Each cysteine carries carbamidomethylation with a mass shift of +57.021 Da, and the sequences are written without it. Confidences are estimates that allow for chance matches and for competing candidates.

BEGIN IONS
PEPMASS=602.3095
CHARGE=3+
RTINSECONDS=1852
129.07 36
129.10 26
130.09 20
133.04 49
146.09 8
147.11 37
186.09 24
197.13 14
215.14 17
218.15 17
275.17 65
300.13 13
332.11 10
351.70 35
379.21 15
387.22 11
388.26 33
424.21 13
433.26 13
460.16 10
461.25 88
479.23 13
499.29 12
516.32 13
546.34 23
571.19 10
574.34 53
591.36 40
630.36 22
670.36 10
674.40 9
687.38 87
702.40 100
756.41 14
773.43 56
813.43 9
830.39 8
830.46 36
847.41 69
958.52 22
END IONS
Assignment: [Glu->pyro-Glu]-EIVHLQAGQCGNQIGAK
Confidence in the match: speculative
Next best: [Glu->pyro-Glu]-EIVHIQAGQCGNQIGAK - speculative
Precursor neutral mass: 1803.907 Da
Peak assignments, assuming the first:
702.40	b6
461.25	b4
687.38	y7
847.41	y8
275.17	y3
773.43	b7
574.34	b5
133.04	imm. C(cam)
147.11	y1
830.46	b8
129.07	internal AG
351.70	b6^2
388.26	y4
129.10	y1-H2O
186.09	internal GQ
546.34	a5
630.36	y6
958.52	b9
130.09	y1-NH3
218.15	y2
379.21	internal HLQ
756.41	b7-NH3
197.13	a2
516.32	y5
424.21	y8^2
300.13	internal GNQ
433.26	a4
499.29	y5-NH3
387.22	b7^2
670.36	y7-NH3
332.11	internal CGN
460.16	internal QCGN
813.43	b8-NH3
674.40	a6
830.39	y8-NH3

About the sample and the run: The biological source of the sample is Trichoplusia ni. Sample conditions: strain: High Five cells; material: purified recombinant human UBR4/KCMF1/CALM1 complex with copurified insect proteins; extract: HisTrap affinity and size-exclusion purification. Protease: trypsin. Which instrument and fragmentation? Orbitrap Exploris 480 and HCD.